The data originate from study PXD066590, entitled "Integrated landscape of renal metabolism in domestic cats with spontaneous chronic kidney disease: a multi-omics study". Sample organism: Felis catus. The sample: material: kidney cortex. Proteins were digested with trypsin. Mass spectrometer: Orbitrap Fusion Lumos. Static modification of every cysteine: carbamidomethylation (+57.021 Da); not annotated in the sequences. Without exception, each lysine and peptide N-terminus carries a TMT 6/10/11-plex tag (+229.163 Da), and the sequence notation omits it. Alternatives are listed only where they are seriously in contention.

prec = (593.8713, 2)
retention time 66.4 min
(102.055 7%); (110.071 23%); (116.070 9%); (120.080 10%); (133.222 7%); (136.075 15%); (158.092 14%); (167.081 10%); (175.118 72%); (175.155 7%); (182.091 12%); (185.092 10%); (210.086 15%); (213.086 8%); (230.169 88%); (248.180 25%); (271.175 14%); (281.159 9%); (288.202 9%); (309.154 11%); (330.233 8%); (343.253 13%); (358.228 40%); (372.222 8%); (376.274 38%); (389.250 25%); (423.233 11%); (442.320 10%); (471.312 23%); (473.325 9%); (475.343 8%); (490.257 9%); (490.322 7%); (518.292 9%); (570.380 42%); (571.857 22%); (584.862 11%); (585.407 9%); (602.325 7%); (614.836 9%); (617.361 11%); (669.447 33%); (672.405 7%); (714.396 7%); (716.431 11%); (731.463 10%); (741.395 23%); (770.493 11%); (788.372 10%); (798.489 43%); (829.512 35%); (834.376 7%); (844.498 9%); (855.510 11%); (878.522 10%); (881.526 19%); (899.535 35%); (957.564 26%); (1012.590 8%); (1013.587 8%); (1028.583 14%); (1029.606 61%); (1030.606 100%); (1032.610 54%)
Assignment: QLVVETIR
Est. probability: 0.99
Could also be: none
Modified residues: only the fixed ones | Calculated mass: 1185.7284 Da | Precursor error: -0.3 ppm | Explained intensity: 45% | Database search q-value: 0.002 | Protein: H15 domain-containing protein (H1-10, A0ABI7WWL9) | Position in protein: 50-57 | Protein's organism: Felis catus | Observed mass: 1185.728 Da | Cleavage: one end was not made by the enzyme | Stretches of unproven order: none
Ion assignments:
y1: 175.12
y2: 288.20
y3: 389.25
y4: 518.29
y5: 617.36
y6: 716.43
y7: 829.51
b1: 358.23
b2: 471.31
b3: 570.38
b4: 669.45
b5: 798.49
b6: 899.54
y1-NH3: 158.09
y2-NH3: 271.18
y3-NH3: 372.22
b6-H2O: 881.53
a1: 330.23
a5: 770.49
p-H2O(2+): 584.86
Imm-E: 102.06
tag ion: 230.17